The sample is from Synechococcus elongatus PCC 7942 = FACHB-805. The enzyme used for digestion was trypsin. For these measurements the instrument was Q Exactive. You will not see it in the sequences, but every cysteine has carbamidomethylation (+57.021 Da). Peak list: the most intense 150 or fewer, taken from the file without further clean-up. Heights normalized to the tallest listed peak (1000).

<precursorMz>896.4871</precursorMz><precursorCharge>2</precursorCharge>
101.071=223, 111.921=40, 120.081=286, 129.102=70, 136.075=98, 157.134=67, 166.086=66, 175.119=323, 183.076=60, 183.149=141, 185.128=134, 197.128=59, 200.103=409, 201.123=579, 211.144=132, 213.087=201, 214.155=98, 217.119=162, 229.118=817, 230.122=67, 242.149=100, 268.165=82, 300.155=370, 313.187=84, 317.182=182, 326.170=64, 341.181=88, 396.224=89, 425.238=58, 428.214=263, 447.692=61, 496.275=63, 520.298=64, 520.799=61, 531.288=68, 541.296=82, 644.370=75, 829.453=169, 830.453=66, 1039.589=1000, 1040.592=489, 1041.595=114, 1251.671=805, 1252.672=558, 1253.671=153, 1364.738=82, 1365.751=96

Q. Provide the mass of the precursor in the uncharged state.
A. Take the m/z, subtract 1.00728, multiply what remains by 2, and you get 1790.960 Da.

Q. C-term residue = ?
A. Arginine, symbol R.

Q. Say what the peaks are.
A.
101.07: immonium Q
157.13: internal-LA-28
175.12: y1
183.15: internal-LP-28
185.13: internal-LA
200.10: internal-AQ
201.12: a2
211.14: internal-LP
213.09: internal-PD
214.16: internal-QL-28
229.12: b2
230.12: b2 iso1
242.15: internal-QL
268.17: internal-PLG
300.16: b3
313.19: internal-LAQ
326.17: internal-LPD
396.22: internal-PLGQ
428.21: b4
520.30: y9(2+)
520.80: y9(2+) iso1
531.29: y4
541.30: b5
644.37: y5
829.45: y7
830.45: y7 iso1
1039.59: y9
1040.59: y9 iso1
1041.60: y9 iso2
1251.67: y11
1252.67: y11 iso1
1253.67: y11 iso2

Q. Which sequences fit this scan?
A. DLAQLPDPLGQIQIDR
Confidence in the match: secure

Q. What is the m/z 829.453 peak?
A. The m/z 829.453 peak is y7, meaning the last 7 residues (GQIQIDR), charge 1+.

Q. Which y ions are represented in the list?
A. y1, y4, y5, y7, y9 and y11.

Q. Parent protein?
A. Gamma-glutamyl phosphate reductase (proA, Q31KX4), residues 88 to 103.